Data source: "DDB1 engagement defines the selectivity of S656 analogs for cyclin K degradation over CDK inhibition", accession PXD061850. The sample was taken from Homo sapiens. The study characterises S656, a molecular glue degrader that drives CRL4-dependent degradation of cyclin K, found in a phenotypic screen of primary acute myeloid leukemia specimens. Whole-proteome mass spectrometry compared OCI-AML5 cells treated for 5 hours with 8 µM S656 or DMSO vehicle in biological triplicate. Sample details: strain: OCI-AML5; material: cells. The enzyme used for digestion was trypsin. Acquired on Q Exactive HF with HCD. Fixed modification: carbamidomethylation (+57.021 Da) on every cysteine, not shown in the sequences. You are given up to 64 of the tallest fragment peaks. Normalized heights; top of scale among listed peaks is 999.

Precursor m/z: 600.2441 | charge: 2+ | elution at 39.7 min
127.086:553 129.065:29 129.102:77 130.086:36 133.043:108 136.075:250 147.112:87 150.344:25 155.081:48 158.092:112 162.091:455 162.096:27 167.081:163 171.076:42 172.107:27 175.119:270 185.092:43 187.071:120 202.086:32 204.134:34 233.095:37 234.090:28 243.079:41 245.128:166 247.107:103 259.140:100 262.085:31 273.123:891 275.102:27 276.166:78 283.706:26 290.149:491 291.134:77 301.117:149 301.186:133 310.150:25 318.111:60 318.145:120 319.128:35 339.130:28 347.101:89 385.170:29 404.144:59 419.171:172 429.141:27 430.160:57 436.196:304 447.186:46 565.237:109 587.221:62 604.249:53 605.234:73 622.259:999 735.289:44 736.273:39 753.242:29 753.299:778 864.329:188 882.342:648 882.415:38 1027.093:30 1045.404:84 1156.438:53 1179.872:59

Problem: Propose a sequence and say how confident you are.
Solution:
#1 (+26.02)-QYEMGECTR | probable, 90%

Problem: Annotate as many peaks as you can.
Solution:
175.119	y1
276.166	y2
436.196	y3
565.237	y4
622.259	y5
753.299	y6
882.342	y7
1045.404	y8
155.081	b1
318.145	b2
447.186	b3
158.092	y1-NH3
259.140	y2-NH3
419.171	y3-NH3
604.249	y5-H2O
605.234	y5-NH3
735.289	y6-H2O
736.273	y6-NH3
864.329	y7-H2O
301.117	b2-NH3
430.160	b3-NH3
127.086	a1
290.149	a2
187.071	internal-GE
234.090	internal-CT-CO
262.085	internal-CT
318.111	internal-EMG
347.101	internal-GEC
133.043	immonium C(cam)
136.075	immonium Y

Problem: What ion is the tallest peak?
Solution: Ion: y5. m/z: 622.259. Corresponds to the last 5 residues (GECTR), charge 1+.